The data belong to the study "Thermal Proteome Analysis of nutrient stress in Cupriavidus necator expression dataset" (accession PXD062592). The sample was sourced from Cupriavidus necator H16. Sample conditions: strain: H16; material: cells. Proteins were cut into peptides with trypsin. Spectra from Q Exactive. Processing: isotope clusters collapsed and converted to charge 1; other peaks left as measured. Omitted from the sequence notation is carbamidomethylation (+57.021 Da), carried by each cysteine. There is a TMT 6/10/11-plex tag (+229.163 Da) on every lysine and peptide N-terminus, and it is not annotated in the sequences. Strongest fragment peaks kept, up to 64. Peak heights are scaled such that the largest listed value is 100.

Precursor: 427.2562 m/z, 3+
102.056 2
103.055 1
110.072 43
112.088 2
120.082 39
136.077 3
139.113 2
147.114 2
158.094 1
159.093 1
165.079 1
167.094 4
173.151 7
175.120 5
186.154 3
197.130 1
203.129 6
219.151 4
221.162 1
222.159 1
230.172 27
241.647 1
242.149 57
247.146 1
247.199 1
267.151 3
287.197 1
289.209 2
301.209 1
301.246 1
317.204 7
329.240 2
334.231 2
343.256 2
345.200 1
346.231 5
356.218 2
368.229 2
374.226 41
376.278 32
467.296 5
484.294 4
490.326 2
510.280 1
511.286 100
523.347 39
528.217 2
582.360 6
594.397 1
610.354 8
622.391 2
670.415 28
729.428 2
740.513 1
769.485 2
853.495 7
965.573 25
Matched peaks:
* 376.278 = y1 +K
* 523.347 = y2 +F
* 670.415 = y3 +F
* 769.485 = y4 +V
* 317.204 = b1 +S
* 374.226 = b2 +G
* 511.286 = b3 +H
* 610.354 = b4 +V
* 356.218 = b2-H2O
* 289.209 = a1
* 346.231 = a2
* 582.360 = a4
* 219.151 = int(VF-CO)
* 247.146 = int(VF)
* 110.072 = H immonium
* 120.082 = F immonium
* 230.172 = cleaved tag
Peptide call: SGHVFFK
Assignment confidence: 0.99
Also possible: none
Mods: only the fixed ones
Formula: C56[13C]8H96N12[15N]2O13
Monoisotopic mass: 1278.7490 Da
Mass error: -1.8 ppm
Explained intensity: 69%
Cleavages seen: 6 of 6
Neutral mass: 1278.747 Da
Cleavage: one end was not made by the enzyme